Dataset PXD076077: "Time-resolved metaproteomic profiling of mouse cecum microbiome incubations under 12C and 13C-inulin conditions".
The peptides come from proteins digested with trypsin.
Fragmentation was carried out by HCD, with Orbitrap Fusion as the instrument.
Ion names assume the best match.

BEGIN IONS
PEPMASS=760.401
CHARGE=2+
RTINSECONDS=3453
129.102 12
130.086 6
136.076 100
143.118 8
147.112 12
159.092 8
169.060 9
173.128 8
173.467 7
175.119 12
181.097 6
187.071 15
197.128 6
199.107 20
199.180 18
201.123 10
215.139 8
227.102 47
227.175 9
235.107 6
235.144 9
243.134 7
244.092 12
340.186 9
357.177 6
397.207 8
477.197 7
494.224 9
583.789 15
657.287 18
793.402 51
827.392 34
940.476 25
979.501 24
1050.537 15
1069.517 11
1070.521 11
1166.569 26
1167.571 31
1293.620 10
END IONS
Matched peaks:
y1 +R	175.119
y6	793.402
y6++	397.207
y8 +SV	979.501
y9 +A	1050.537
y11 +DQ	1293.620
b2 +LL	227.175
a2	199.180
int(LDQ)	357.177
Peptide call: LLDQASVPC[+57.0215]FTIR
Conf.: probable
Next best: none
Modifications: carbamidomethylation on C9 | Elemental formula: C67H110N18O20S | Calculated monoisotopic mass: 1518.7864 Da | Explained intensity: 23% | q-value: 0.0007 | Precursor neutral mass: 1518.787 Da | Residues whose order the peaks leave open: D3-Q4, S6-V7, P8-I12